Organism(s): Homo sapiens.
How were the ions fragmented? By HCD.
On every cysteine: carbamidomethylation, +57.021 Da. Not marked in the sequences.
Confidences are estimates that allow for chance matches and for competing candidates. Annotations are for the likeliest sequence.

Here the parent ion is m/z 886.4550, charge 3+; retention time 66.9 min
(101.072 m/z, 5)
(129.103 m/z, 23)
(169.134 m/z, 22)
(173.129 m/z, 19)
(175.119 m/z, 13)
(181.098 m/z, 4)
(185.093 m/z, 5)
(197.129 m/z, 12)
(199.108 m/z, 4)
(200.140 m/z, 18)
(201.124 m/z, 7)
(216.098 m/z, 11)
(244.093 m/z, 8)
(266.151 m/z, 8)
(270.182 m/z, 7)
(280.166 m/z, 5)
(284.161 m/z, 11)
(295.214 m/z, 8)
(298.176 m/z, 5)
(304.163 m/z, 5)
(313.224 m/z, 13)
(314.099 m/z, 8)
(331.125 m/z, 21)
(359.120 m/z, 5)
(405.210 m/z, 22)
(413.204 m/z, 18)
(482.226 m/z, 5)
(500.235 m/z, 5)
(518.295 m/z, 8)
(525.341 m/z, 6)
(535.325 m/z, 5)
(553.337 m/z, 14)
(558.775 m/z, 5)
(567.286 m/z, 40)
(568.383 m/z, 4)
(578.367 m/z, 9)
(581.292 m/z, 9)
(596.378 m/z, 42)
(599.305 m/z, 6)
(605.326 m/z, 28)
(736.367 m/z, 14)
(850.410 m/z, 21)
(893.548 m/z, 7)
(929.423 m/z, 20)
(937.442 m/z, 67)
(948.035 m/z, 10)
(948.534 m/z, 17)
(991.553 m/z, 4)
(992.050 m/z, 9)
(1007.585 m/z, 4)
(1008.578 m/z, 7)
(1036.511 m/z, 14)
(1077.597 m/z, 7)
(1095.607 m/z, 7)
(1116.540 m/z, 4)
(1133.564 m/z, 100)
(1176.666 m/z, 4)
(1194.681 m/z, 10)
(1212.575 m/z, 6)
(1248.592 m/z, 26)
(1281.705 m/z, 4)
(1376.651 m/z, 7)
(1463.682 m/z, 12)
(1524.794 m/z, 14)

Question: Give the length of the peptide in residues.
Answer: A total of 25 residues.

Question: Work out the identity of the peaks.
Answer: 175.119 -> y1 | 304.163 -> y2 | 405.210 -> y3 | 518.295 -> y4 | 605.326 -> y5 | 736.367 -> y6 | 850.410 -> y7 | 937.442 -> y8 | 1036.511 -> y9 | 1133.564 -> y10 | 567.286 -> y10 2+ | 1248.592 -> y11 | 1376.651 -> y12 | 1463.682 -> y13 | 200.140 -> b2 | 313.224 -> b3 | 596.378 -> b6 | 893.548 -> b9 | 1008.578 -> b10 | 1095.607 -> b11 | 1194.681 -> b12 | 1281.705 -> b13 | 1524.794 -> b15 | 1116.540 -> y10-NH3 | 558.775 -> y10-NH3 2+ | 295.214 -> b3-H2O | 197.129 -> b4-NH3 2+ | 578.367 -> b6-H2O | 991.553 -> b10-NH3 | 1077.597 -> b11-H2O | 1176.666 -> b12-H2O | 568.383 -> a6 | 173.129 -> internal-TV-CO | 181.098 -> internal-PT-H2O | 185.093 -> internal-PS | 199.108 -> internal-PT | 201.124 -> internal-TV | 216.098 -> internal-SQ | 244.093 -> internal-QD | 266.151 -> internal-PSV-H2O | 280.166 -> internal-LPS-H2O | 284.161 -> internal-PSV | 298.176 -> internal-LPS | 331.125 -> internal-SQD | 413.204 -> internal-PTVD | 500.235 -> internal-PTVDS | 599.305 -> internal-PTVDSV | 101.072 -> imm. Q

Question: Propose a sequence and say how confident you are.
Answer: AKLPSVPTVDSVSQDPVSNMSITER (prob. 0.99)

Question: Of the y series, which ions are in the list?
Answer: y1, y2, y3, y4, y5, y6, y7, y8, y9, y10, y11, y12 and y13.

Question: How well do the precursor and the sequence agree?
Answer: The calculated m/z is 886.4532, so the error is +2.0 ppm.

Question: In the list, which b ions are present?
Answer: b2, b3, b6, b9, b10, b11, b12, b13 and b15.